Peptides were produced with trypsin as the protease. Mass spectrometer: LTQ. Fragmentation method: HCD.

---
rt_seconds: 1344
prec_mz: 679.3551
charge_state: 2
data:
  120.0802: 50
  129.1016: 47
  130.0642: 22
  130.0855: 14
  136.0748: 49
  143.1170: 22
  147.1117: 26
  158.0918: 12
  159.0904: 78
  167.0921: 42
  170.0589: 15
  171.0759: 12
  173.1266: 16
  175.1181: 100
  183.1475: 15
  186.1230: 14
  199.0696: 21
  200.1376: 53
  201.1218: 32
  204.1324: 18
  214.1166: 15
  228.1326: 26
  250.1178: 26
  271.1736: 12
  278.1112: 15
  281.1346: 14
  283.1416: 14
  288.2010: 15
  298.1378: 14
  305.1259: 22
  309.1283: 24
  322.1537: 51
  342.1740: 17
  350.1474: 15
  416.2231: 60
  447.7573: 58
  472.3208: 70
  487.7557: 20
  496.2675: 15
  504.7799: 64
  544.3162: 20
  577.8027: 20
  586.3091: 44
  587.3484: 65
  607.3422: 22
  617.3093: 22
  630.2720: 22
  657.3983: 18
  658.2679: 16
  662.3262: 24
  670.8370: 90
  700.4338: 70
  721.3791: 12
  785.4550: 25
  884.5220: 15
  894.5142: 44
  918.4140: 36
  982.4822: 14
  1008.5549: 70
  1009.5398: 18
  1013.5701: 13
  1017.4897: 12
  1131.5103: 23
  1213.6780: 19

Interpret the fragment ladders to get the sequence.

In neutral form, the 2+ precursor at m/z 679.3551 has a mass of 1356.696 Da.

With water plus a proton (19.018) as the starting point, the y ladder from the C-terminus reads:
y1 175.1181: +156.1003 = R
y2 288.2010: +113.0829 = L/I
y4 472.3208: +184.1198 = possibly A + L/I (order not shown)
y5 587.3484: +115.0276 = D
y6 700.4338: +113.0854 = L/I
y7 894.5142: +194.0804 = H(+57.02)
y8 1008.5549: +114.0407 = N
Between the last y ion and the whole peptide (MH+): 349.15 = possibly W + Y (order not shown)

b ladder, starting at 1.007 for a proton, read from the N-terminus:
b2 350.1474: +349.1401 = possibly W + Y (order not shown)
b ion 658.2679: +308.1205 = an unresolved gap

Reading, N- to C-terminus: [349.1401 Da]NH[Carbamidomethyl]LD[184.1198 Da]LR (unresolved stretches are given as masses). Each L may be isoleucine.

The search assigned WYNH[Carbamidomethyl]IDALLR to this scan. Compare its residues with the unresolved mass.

349.1401: WY, 349.143 by calculation
184.1198: AL, 184.121 by calculation
Total: 1356.694 Da calculated, 1356.696 Da from the precursor.

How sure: fairly confident
Fragment matches: 136.0748 is immonium Y, 158.0918 is y_1-NH3, 159.0904 is immonium W, 175.1181 is y_1, 250.1178 is YN-CO internal, 271.1736 is y_2-NH3, 278.1112 is YN internal, 281.1346 is NH[Carbamidomethyl]-CO internal, 288.2010 is y_2, 309.1283 is NH[Carbamidomethyl] internal, 322.1537 is a_2, 350.1474 is b_2, 447.7573 is y_7^2+, 472.3208 is y_4, 496.2675 is y_8-NH3^2+, 504.7799 is y_8^2+, 577.8027 is y_9-NH3^2+, 586.3091 is y_9^2+, 587.3484 is y_5, 630.2720 is a_4, 658.2679 is b_4, 670.8370 is p-NH3^2+, 700.4338 is y_6, 894.5142 is y_7, 1008.5549 is y_8